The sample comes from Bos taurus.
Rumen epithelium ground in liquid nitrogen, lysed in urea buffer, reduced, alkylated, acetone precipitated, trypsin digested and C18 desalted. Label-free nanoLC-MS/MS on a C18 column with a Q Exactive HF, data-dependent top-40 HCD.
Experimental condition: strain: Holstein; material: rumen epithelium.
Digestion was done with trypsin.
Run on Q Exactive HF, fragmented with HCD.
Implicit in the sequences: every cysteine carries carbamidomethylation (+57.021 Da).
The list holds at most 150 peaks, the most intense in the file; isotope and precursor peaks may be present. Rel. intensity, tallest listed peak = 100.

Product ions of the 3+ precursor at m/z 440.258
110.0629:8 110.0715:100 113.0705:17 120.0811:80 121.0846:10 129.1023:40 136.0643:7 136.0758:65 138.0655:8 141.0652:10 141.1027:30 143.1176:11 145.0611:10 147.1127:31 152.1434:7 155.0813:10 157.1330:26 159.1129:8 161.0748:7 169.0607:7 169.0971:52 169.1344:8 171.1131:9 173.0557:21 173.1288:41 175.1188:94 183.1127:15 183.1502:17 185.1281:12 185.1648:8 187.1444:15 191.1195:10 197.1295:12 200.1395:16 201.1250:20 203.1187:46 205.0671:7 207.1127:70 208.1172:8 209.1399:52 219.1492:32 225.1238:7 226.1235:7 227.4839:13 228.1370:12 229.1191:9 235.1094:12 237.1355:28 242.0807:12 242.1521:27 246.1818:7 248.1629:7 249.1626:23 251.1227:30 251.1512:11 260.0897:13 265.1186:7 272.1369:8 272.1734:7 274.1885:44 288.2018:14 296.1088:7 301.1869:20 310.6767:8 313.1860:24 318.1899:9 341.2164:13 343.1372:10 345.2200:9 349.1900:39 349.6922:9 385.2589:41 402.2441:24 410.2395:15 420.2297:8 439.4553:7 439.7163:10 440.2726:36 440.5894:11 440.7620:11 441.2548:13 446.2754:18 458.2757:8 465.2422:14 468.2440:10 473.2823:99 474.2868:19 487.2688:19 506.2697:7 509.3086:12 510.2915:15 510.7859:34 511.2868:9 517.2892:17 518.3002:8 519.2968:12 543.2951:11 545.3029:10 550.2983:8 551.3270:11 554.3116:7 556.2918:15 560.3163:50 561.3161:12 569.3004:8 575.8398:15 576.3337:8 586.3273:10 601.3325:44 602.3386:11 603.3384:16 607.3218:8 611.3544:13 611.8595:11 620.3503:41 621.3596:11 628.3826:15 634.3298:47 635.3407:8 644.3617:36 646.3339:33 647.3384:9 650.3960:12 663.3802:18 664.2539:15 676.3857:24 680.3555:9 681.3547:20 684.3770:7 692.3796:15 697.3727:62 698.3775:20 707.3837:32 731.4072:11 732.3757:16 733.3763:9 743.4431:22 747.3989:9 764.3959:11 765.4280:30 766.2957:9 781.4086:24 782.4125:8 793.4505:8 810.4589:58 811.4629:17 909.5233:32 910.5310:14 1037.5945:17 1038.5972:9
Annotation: 175.1188 [y(1)], 288.2018 [y(2)], 345.2200 [y(3)], 446.2754 [y(4)], 560.3163 [y(5)], 697.3727 [y(6)], 349.1900 [y(6)²⁺], 810.4589 [y(7)], 909.5233 [y(8)], 1037.5945 [y(9)], 519.2968 [y(9)²⁺], 575.8398 [y(10)²⁺], 611.3544 [y(11)²⁺], 169.0971 [b(2)], 410.2395 [b(4)], 509.3086 [b(5)], 543.2951 [y(5)-NH3], 680.3555 [y(6)-NH3], 510.2915 [y(9)-H2O²⁺], 510.7859 [y(9)-NH3²⁺], 141.1027 [a(2)], 313.1860 [internal AIQ], 341.2164 [internal IQV], 110.0715 [H immonium], 349.6922 [y(6)²⁺ isotope], 511.2868 [y(9)-NH3²⁺ isotope], 561.3161 [y(5) isotope], 611.8595 [y(11)²⁺ isotope], 698.3775 [y(6) isotope], 811.4629 [y(7) isotope], 910.5310 [y(8) isotope], 1038.5972 [y(9) isotope]
Best candidate: PAIQVLHNTGLR
Probability: 0.99
Chemical formula: C58H99N19O16 | Cleavages seen: 11 of 11 | Protein: Chondroitin sulfate proteoglycan 4 (CSPG4, F1MY84) | Taxon: Bos taurus | Observed mass: 1317.752 Da